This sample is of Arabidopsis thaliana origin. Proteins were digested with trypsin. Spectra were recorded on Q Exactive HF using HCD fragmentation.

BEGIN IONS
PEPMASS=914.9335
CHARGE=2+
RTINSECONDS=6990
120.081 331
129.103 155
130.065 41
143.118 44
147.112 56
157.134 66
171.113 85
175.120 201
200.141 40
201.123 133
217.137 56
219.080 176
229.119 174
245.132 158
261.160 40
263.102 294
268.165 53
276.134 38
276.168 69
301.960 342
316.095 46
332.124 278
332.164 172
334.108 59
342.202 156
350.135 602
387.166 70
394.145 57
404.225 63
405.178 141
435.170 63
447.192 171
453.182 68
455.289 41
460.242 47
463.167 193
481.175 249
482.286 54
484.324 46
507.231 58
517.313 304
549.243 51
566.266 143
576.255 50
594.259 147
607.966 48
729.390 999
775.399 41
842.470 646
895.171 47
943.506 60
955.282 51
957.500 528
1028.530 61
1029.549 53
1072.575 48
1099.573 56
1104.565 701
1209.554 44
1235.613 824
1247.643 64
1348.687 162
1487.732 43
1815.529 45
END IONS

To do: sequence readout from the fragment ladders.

The 2+ precursor ion, m/z 914.9335, has neutral mass 1827.852 Da.

The y ions, taken from the C-terminus, build up from water plus a proton (19.018):
y1 175.120: +156.102 = R
y2 276.168: +101.048 = T
y3 404.225: +128.057 = Q
y4 517.313: +113.088 = L/I
y6 729.390: +212.077 = a mass that would fit D + P
y7 842.470: +113.080 = L/I
y8 957.500: +115.030 = D
y9 1104.565: +147.065 = F
y10 1235.613: +131.048 = M
y11 1348.687: +113.074 = L/I
Remaining mass between the last y ion and MH+: 480.17 = residues not identified by this step

b fragments, read from the N-terminus, starting with one proton (1.007):
b2 263.102: +262.095 = a mass that would fit D + F, or M + M
b3 350.135: +87.033 = S
b4 481.175: +131.040 = M
b5 594.259: +113.084 = L/I

Together the steps give [262.095]SMLMFDL[212.077]LQTR, with each open stretch written as its mass. L = Leu or Ile.

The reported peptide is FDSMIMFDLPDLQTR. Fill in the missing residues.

- FD: calculated 262.095, observed 262.095
- PD: calculated 212.080, observed 212.077
Total: 1827.854 Da calculated, 1827.852 Da from the precursor.

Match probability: 99%
Fragment annotation: 729.390 y6+, 1235.613 y10+, 1104.565 y9+, 842.470 y7+, 350.135 b3+, 957.500 y8+, 120.081 F immonium, 517.313 y4+, 263.102 b2+, 332.124 b3-H2O+, 481.175 b4+, 175.120 y1+, 463.167 b4-H2O+, 219.080 internal SM, 229.119 internal DL, 332.164 internal SMI, 447.192 internal DSMI, 1348.687 y11+, 245.132 internal MI, 594.259 b5+, 566.266 a5+, 201.123 internal DL-CO, 276.168 y2+, 453.182 a4+, 404.225 y3+, 334.108 internal DSM, 507.231 internal IMFD, 394.145 internal MFD, 217.137 internal MI-CO, 576.255 b5-H2O+, 316.095 internal DSM-H2O